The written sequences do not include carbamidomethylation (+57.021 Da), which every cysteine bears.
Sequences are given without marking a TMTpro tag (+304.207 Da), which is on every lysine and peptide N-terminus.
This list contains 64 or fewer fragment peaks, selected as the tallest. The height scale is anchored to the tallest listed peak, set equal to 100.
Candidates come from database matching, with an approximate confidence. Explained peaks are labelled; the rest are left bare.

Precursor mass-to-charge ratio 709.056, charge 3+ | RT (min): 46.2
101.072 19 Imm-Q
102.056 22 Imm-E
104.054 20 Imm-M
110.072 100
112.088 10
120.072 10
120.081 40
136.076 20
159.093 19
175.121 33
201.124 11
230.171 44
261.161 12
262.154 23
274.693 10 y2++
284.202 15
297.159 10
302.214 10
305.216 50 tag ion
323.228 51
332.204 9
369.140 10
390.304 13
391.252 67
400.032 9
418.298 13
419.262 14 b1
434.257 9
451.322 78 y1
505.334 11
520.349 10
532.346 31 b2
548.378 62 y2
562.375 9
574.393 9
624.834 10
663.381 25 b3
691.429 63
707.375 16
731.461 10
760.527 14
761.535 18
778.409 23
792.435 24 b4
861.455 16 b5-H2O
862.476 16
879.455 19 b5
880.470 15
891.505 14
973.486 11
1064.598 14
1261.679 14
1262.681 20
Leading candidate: NLMESLAQGAEEPK (0.99)
Modifications: only the fixed ones; Chemical formula: C79[13C]14H155N19[15N]4O30S; Monoisotopic mass: 2124.1382 Da; Bond coverage: 7 of 13; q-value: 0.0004; Species: Mus musculus; Measured neutral mass: 2124.146 Da

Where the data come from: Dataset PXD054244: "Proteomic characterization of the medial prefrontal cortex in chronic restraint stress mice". Sample: Mus musculus. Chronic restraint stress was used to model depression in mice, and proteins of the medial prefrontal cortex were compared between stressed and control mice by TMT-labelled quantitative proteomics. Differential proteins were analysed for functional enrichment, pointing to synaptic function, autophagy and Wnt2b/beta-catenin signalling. The sample: material: medial prefrontal cortex. The peptides result from digestion with trypsin. MS used: Orbitrap Fusion Lumos.